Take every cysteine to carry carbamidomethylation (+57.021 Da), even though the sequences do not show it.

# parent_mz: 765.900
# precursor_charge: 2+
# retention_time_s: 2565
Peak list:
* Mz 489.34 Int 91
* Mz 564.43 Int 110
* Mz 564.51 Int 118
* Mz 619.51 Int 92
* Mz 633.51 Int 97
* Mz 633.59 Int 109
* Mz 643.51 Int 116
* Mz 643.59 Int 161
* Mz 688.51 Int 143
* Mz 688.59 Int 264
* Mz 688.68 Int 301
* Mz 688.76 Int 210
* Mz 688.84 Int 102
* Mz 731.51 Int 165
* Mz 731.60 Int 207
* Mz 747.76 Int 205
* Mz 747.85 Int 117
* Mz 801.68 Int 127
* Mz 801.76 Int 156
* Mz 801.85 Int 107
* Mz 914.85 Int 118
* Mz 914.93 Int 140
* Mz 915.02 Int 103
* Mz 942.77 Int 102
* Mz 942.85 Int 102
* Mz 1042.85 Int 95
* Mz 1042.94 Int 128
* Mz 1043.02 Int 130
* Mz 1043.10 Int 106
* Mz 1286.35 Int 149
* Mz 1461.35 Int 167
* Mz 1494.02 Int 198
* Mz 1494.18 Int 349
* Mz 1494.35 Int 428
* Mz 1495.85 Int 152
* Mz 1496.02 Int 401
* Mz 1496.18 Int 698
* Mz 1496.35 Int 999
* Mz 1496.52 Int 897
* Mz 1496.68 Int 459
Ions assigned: 688.68 -> y6+, 801.76 -> y7+ +I, 914.93 -> y8+ +L, 1043.02 -> y9+ +Q, 643.59 -> y11++ +NE, 489.34 -> b4+
Ranked matches:
1. MNNEQLITNTKPK: probable
Calculated mass: 1529.7872 Da
Backbone bonds with an ion: 5 of 12
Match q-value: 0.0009
Protein: Phosphate ABC transporter, ATP-binding protein (pstB, A0AAE2EHS6)
Location: 1-13
Neutral mass: 1529.785 Da

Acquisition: Organisms in this study: Mycoplasmoides genitalium G37 and Mycoplasma mycoides subsp. capri str. GM12. The sample: strain: JCVI-Syn3A; material: membrane-enriched cell fraction; genotype: synthetic minimal genome; medium: SP4 medium with 3 mg/mL maltose; time: stationary phase; extract: trypsin/Lys-C digest, C18 cleanup. Proteolytic enzyme: trypsin. Instrument of acquisition: LTQ Orbitrap Velos Pro. Fragments were measured at unit resolution, so match them within 0.5 m/z.